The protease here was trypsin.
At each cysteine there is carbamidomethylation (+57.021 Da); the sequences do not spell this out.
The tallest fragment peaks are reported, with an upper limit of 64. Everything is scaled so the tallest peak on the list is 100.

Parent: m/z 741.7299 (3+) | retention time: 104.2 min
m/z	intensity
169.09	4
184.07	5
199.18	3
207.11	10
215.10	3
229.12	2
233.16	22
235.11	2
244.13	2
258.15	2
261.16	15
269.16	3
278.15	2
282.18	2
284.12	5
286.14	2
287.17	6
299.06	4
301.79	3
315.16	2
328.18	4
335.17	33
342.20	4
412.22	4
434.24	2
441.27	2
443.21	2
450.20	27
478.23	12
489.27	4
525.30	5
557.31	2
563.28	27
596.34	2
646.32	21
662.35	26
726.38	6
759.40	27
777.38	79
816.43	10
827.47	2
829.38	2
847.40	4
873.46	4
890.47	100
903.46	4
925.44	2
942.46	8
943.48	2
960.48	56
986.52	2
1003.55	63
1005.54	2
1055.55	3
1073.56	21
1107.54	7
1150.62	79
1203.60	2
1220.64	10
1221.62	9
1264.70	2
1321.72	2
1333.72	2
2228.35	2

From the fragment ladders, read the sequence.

The precursor ion (m/z 741.7299, charge 3+) has a neutral mass of 2222.168 Da.

y ladder as read from the C-terminus, with water plus a proton (19.018) as the base:
y2 278.15: +259.13 = perhaps K + M (order unknown)
y3 335.17: +57.02 = G
y4 450.20: +115.03 = possibly D
y5 563.28: +113.08 = L/I
y6 662.35: +99.07 = V
y7 777.38: +115.03 = D
y8 890.47: +113.09 = L/I
y9 1003.55: +113.08 = L/I
y10 1150.62: +147.07 = F
Step from the last y ion to MH+: 1072.56 = residues not identified by this step

Take a proton (1.007) as the start and read the b series from the N-terminus:
b2 235.11: +234.10 = perhaps A + Y, or F + S, or H + P (order unknown)
b4 478.23: +243.12 = perhaps D + K, or G + W, or R + S (order unknown)
b6 646.32: +168.09 = perhaps A + P (order unknown)
b7 759.40: +113.08 = L/I
b8 816.43: +57.03 = G
b9 903.46: +87.03 = S
b10 960.48: +57.02 = G
b11 1073.56: +113.08 = L/I
b12 1220.64: +147.08 = F
b13 1333.72: +113.08 = L/I

The steps fix <gap 234.10><gap 243.12><gap 168.09>LGSGLFLLDVL<gap 115.03>G<gap 259.13>, where a mass stands for residues that they leave open. L is written for L/I.

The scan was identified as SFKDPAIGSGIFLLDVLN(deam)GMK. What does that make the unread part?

SF weighs 234.100, for the gap of 234.10.
KD weighs 243.122, for the gap of 243.12.
PA weighs 168.090, for the gap of 168.09.
N(deam) weighs 115.027, for the gap of 115.03.
MK weighs 259.135, for the gap of 259.13.
The peptide's calculated mass is 2222.166 Da.

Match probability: 99%
Fragment matches: {"y2 +MK": 278.15, "y3 +G": 335.17, "y4 +N(deam)": 450.20, "y5 +L": 563.28, "y6 +V": 662.35, "y7 +D": 777.38, "y8 +L": 890.47, "y9 +L": 1003.55, "y10 +F": 1150.62, "b2 +SF": 235.11, "b4 +KD": 478.23, "b6 +PA": 646.32, "b7 +I": 759.40, "b8 +G": 816.43, "b9 +S": 903.46, "b10 +G": 960.48, "b11 +I": 1073.56, "b12 +F": 1220.64, "b13 +L": 1333.72, "y9-NH3": 986.52, "b11-H2O": 1055.55, "b12-NH3": 1203.60, "a2": 207.11, "int. DV": 215.10, "int. LD": 229.12, "int. IF-CO": 233.16, "int. KD": 244.13, "int. IGS": 258.15, "int. IF": 261.16, "int. PAI": 282.18, "int. DPA": 284.12, "int. LN(deam)G": 286.14, "int. IGSG": 315.16, "int. LDV": 328.18, "int. LLD": 342.20, "int. KDPA": 412.22, "int. DVLN(deam)": 443.21, "int. FLLD": 489.27}